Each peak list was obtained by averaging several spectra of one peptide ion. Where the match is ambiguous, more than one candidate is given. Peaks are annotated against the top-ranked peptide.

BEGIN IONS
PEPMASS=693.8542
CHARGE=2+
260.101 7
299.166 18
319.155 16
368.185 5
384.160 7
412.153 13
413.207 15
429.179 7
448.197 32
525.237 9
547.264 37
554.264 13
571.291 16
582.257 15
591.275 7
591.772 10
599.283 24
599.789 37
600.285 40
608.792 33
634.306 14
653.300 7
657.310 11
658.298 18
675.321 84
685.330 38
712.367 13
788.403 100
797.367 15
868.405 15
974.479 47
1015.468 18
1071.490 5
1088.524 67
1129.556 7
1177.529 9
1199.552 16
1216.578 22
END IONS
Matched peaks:
  319.155 y(3) +GDK
  448.197 y(4) +E
  547.264 y(5) +V
  675.321 y(6) +Q
  788.403 y(7) +I
  974.479 y(8) +W
  1088.524 y(9) +N
  1216.578 y(10) +Q
  608.792 y(10)^2
  299.166 b(3) +AVQ
  413.207 b(4) +N
  599.283 b(5) +W
  712.367 b(6) +I
  657.310 y(6)-H2O
  658.298 y(6)-NH3
  1071.490 y(9)-NH3
  1199.552 y(10)-NH3
  599.789 y(10)-H2O^2
  600.285 y(10)-NH3^2
  582.257 b(5)-NH3
  571.291 a(5)
  685.330 prec-NH3^2
  429.179 int. QNW
Peptide matches:
#1 AVQNWIQVEGDK 99%
Formula: C61H95N17O20 | Intensity explained: 82%

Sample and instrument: The sample analysed here came from Zea mays. Frag. method: CID.